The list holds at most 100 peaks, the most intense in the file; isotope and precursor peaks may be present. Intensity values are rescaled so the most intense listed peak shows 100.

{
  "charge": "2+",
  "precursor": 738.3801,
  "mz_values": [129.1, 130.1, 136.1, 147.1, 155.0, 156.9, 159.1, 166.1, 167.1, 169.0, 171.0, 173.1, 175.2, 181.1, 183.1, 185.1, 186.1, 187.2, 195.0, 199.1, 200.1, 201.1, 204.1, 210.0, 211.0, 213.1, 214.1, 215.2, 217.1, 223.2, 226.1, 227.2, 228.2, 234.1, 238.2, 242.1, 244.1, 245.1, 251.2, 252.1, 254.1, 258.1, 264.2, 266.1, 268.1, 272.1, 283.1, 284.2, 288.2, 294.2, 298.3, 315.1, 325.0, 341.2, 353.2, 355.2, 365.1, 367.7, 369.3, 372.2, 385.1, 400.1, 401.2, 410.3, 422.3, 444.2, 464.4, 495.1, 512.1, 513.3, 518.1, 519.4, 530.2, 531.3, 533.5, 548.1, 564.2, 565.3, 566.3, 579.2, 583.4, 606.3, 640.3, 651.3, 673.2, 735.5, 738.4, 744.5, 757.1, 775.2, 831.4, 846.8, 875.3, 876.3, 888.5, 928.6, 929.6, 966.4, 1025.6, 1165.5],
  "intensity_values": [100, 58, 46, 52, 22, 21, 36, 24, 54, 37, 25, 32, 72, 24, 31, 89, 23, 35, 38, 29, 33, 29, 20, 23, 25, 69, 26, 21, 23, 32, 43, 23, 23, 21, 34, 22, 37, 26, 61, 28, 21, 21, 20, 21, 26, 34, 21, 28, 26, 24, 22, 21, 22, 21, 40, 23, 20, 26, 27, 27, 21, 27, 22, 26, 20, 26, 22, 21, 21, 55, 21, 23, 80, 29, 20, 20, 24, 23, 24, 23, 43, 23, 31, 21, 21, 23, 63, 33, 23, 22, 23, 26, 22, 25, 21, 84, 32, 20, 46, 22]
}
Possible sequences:
1. IVAS(ph)PPSTLPQGTK (98%)
PTMs: phosphorylation on S4; Molecular formula: C62H107N16O23P; Theoretical neutral mass: 1474.7433 Da; Matched intensity: 30%; Bond coverage: 8 of 13; From protein: Cortactin-binding protein 2 (Cttnbp2, B9EJA2)
What each peak is:
mz,ion
129.1,y1-H2O
185.1,a2
928.6,y9
530.2,y5
213.1,b2
513.3,y10 2+
147.1,y1
1025.6,y10
583.4,y12-H3PO4 2+
353.2,b4-H3PO4
195.0,b2-H2O
744.5,y7
929.6,y9 isotope
531.3,y5 isotope
284.2,b3
288.2,y3-NH3
735.5,b8-H3PO4
831.4,y8
1165.5,y12-H3PO4
266.1,b3-H2O

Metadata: The origin of the sample is Mus musculus. Instrument for these spectra: Orbitrap Fusion Lumos. Low-resolution MS/MS; allow 0.5 m/z on fragment masses.